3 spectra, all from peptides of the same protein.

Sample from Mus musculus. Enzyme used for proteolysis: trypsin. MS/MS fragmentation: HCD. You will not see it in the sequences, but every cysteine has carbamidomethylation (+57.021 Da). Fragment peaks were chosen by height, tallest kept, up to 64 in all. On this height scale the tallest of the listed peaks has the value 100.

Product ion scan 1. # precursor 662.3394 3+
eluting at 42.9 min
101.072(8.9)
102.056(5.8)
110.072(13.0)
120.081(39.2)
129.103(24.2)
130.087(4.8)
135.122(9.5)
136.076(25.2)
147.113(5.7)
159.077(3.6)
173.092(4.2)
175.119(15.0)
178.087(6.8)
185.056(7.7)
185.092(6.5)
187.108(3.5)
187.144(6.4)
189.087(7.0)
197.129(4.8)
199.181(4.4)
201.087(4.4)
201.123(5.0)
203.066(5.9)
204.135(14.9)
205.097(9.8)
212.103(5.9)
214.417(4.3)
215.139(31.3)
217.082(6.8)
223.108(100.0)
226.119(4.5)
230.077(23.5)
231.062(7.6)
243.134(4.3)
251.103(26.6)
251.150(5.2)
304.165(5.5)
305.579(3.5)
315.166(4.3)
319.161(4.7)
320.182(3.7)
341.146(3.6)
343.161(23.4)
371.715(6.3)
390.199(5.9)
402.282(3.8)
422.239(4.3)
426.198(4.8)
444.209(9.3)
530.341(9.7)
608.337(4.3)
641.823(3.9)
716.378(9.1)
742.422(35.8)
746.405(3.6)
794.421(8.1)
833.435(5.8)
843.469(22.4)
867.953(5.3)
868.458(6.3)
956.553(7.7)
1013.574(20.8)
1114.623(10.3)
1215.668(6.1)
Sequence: SYFGVSETTGLTPDQVKR
Confidence: 99%
Fragment assignments:
223.108  a2
120.081  immonium F
742.422  y6
215.139  internal LT
251.103  b2
136.076  immonium Y
343.161  internal DQV
843.469  y7
1013.574  y9
175.119  y1
1114.623  y10
205.097  internal FG
530.341  y4
716.378  y13²⁺
101.072  immonium Q
794.421  y15²⁺
956.553  y8
189.087  internal SE-CO
217.082  internal SE
187.144  internal LT-CO
371.715  y6²⁺
868.458  y16²⁺ M+1
1215.668  y11
102.056  immonium E
304.165  internal FGV
867.953  y16²⁺
197.129  internal LT-H2O
422.239  y7²⁺
608.337  y11²⁺
402.282  y3
159.077  internal TG
341.146  internal PDQ
187.108  internal VS

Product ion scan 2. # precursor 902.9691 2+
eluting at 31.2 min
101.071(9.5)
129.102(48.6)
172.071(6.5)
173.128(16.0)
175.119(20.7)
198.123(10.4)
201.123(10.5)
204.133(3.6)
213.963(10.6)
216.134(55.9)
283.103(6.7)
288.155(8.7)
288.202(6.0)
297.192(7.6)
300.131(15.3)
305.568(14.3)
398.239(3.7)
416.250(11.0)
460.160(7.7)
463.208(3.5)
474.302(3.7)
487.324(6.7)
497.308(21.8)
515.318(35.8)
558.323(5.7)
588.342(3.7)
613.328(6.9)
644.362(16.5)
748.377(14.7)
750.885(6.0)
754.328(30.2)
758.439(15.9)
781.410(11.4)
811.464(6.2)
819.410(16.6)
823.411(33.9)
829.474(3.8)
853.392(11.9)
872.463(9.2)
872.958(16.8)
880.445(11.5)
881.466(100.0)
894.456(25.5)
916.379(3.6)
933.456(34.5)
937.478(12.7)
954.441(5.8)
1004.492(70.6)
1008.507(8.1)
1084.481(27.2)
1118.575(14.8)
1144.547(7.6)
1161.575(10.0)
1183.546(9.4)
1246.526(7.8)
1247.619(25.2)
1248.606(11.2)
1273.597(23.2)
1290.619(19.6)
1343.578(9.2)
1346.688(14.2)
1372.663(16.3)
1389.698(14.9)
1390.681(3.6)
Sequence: SLSKVER[Deamidated]ANACNSVIR
Confidence: 90%
Fragment assignments:
1004.492  y9
216.134  internal SK
515.318  b5
933.456  y8
894.456  p-NH3²⁺
1273.597  y11-NH3
497.308  b5-H2O
175.119  y1
1290.619  y11
819.410  y7
644.362  b6
1372.663  y12-NH3
173.128  a2
1389.698  y12
748.377  y6
416.250  b4
201.123  b2
198.123  internal SK-H2O
1161.575  y10
288.155  b3
460.160  internal NACN
1144.547  y10-NH3
487.324  a5
288.202  y2
750.885  y13-NH3²⁺
588.342  y5
474.302  y4
398.239  b4-H2O

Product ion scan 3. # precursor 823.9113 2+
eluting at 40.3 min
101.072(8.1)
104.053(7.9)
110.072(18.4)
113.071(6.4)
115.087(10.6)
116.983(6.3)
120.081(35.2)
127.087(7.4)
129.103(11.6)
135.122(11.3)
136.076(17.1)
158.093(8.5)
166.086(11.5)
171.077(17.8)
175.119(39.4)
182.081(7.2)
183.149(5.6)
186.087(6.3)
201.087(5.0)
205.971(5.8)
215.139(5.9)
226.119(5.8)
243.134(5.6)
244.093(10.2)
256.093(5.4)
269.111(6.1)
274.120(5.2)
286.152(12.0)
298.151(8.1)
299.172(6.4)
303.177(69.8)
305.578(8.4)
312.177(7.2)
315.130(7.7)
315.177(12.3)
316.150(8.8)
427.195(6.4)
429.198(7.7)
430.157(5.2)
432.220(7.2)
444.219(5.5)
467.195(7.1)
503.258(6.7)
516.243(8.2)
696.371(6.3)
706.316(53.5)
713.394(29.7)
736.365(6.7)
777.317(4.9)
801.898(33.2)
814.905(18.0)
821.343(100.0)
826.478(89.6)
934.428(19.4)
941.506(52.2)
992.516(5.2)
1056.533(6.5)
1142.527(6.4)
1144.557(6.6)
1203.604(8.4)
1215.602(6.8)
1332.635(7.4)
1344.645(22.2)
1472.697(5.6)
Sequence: TGREFDDLPLAEQR
Confidence: 99%
Fragment assignments:
821.343  b7
826.478  y7
303.177  y2
706.316  b6
941.506  y8
175.119  y1
120.081  immonium F
713.394  y6
1344.645  b12
934.428  b8
814.905  p-H2O²⁺
315.177  b3
286.152  y2-NH3
158.093  y1-NH3
1203.604  y10
516.243  b9²⁺
298.151  b3-NH3
101.072  immonium Q
1332.635  y11
432.220  y3
1215.602  b11
736.365  y12-NH3²⁺
503.258  y4
1144.557  b10
1056.533  y9
427.195  b4-NH3
696.371  y6-NH3
1472.697  b13
444.219  b4
201.087  internal AE

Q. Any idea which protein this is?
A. Sarcoplasmic/endoplasmic reticulum calcium ATPase 1 (Atp2a1, Q8R429).

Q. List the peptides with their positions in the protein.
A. SYFGVSETTGLTPDQVKR (14-31), SLSKVERANACNSVIR (461-476), TGREFDDLPLAEQR (654-667).

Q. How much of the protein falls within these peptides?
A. The peptides include 48 of the 994 residues of the protein (5%).